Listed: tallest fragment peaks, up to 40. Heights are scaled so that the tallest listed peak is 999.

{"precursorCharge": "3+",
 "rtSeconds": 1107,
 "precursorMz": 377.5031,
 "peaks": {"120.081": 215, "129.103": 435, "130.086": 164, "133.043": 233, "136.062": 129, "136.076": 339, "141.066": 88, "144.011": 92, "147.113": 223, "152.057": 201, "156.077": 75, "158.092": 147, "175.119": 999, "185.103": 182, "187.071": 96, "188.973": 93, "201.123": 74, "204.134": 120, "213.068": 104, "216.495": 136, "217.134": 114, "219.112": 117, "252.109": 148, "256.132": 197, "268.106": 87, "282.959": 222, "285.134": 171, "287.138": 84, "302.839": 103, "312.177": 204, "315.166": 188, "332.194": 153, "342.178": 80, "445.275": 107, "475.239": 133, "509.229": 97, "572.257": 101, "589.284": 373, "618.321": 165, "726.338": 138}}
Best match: C[+57.0215]PFHNYHR
Confidence in the match: very high
Modifications: carbamidomethylation on C1
Formula: C50H67N17O12S
Calculated mass: 1129.4876 Da
Precursor error: -0.1 ppm
Matched intensity: 45%
Backbone bonds with an ion: 5 of 7
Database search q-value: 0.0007
Measured neutral mass: 1129.487 Da
Residues whose order the peaks leave open: C1-F3
Fragment assignments: imm F 120.08; a1 133.04; imm Y 136.08; y1-17 158.09; y1 175.12; internal HN 252.11; internal FH 285.13; y2 312.18; y3 475.24; y4-17 572.26; y4 589.28; y5 726.34

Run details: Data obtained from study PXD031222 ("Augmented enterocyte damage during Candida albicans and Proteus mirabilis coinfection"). Species in the dataset: Candida albicans and Proteus mirabilis HI4320. The sample: strain: HI4320; medium: KBM cell culture medium; treatment: none (unconditioned medium); time: 5 h. Protein digestion was performed with trypsin. Spectra from Q Exactive HF.